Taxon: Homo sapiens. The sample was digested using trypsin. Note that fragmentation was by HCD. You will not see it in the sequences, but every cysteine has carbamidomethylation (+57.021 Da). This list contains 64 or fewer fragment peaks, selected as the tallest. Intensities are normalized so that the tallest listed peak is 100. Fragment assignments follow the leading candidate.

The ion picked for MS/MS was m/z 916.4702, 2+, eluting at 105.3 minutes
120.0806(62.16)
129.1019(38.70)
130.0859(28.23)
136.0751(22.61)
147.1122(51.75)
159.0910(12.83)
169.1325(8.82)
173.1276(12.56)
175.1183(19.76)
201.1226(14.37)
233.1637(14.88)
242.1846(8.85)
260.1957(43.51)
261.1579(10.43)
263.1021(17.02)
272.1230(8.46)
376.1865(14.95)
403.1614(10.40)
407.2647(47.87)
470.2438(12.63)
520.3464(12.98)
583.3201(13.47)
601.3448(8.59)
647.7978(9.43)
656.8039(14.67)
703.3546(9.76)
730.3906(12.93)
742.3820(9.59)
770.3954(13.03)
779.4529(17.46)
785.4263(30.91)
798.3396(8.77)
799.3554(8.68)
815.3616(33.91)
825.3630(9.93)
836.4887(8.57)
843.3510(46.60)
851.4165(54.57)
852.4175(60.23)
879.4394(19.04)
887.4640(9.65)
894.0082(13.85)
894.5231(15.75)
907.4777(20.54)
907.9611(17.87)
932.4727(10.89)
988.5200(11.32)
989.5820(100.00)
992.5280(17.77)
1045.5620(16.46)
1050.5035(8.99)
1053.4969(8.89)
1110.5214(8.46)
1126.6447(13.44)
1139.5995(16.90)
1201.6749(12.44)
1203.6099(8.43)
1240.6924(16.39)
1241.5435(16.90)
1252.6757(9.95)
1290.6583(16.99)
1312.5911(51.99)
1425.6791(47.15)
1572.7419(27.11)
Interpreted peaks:
147.1122  y1 +K
260.1957  y2 +L
407.2647  y3 +F
520.3464  y4 +I
779.4529  y7 +GMA
989.5820  y9 +PL
1126.6447  y10 +H
1240.6924  y11 +N
785.4263  y14(2+) +LSQ[Deamidated]
263.1021  b2 +FD
376.1865  b3 +L
843.3510  b7
1053.4969  b9 +PL
1110.5214  b10 +G
1241.5435  b11 +M
1312.5911  b12 +A
656.8039  b12(2+)
1425.6791  b13 +I
1572.7419  b14 +F
129.1019  y1-H2O
130.0859  y1-NH3
242.1846  y2-H2O
825.3630  b7-H2O
647.7978  b12-H2O(2+)
815.3616  a7
907.4777  parent-H2O(2+)
907.9611  parent-NH3(2+)
173.1276  internal LS-CO
201.1226  internal LS
233.1637  internal IF-CO
261.1579  internal IF
470.2438  internal PLGMA
120.0806  imm F
Proposed sequence: FDLSQ[Deamidated]NHPLGMAIFLK [good]; else FDLSQN[Deamidated]HPLGMAIFLK [speculative]
PTMs: deamidation on Q5; Elemental formula: C85H130N20O23S; Calculated monoisotopic mass: 1830.9338 Da; Error: -4.4 ppm; Intensity explained: 65%; Cleavages seen: 12 of 15; Source protein: Fatty acid synthase (FASN, P49327); Taxon: Homo sapiens; Neutral mass: 1830.926 Da; Order taken from the database: F1-D2, S4-Q5, P8-L9